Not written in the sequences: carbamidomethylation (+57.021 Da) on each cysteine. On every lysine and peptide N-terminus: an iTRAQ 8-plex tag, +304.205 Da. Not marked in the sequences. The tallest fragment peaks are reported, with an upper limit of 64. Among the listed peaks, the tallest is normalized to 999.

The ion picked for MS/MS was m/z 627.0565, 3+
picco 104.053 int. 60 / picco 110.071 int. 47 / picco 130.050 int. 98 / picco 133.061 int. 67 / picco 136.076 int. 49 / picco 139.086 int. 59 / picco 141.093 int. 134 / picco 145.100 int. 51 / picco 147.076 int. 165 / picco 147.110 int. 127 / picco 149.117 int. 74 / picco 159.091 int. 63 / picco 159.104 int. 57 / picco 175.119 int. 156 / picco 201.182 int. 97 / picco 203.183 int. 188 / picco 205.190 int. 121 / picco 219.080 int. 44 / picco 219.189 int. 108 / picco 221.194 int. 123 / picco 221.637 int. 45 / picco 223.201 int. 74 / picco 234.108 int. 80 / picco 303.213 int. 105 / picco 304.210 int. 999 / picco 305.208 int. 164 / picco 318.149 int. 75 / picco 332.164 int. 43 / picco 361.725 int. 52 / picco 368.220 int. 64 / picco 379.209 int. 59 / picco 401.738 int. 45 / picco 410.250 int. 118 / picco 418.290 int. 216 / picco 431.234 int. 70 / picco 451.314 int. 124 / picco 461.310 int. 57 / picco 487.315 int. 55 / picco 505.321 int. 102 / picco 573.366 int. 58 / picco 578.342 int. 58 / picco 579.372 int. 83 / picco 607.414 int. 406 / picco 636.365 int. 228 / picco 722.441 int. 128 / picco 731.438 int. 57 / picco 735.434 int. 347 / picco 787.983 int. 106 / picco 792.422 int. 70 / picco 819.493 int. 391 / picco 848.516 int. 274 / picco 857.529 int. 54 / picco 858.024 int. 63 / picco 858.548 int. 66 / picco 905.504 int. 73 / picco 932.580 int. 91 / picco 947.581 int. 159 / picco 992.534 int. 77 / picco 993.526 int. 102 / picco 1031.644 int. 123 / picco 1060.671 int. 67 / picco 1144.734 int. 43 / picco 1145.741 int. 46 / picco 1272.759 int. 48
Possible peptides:
1) LSMVIVLPN[Deamidated]KR (confidence 99%)
Modifications: deamidation on N9
Explained intensity: 59%
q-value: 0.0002
Neutral mass: 1878.148 Da
Residues whose order the peaks leave open: none
Peaks accounted for:
175.119,y1
607.414,y2
304.210,y2²⁺
722.441,y3
361.725,y3²⁺
819.493,y4
410.250,y4²⁺
932.580,y5
1031.644,y6
1144.734,y7
731.438,y10²⁺
418.290,b1
505.321,b2
636.365,b3
735.434,b4
848.516,b5
947.581,b6
1060.671,b7
1272.759,b9
401.738,y4-NH3²⁺
487.315,b2-H2O
219.080,internal SM
318.149,internal SMV
104.053,imm(M)
305.208,whole tag
1145.741,y7 isotope

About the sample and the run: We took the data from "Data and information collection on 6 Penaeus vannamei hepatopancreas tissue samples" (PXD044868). The biological source of the sample is Penaeus vannamei. Protein cleavage by trypsin. Data acquired on Q Exactive HF.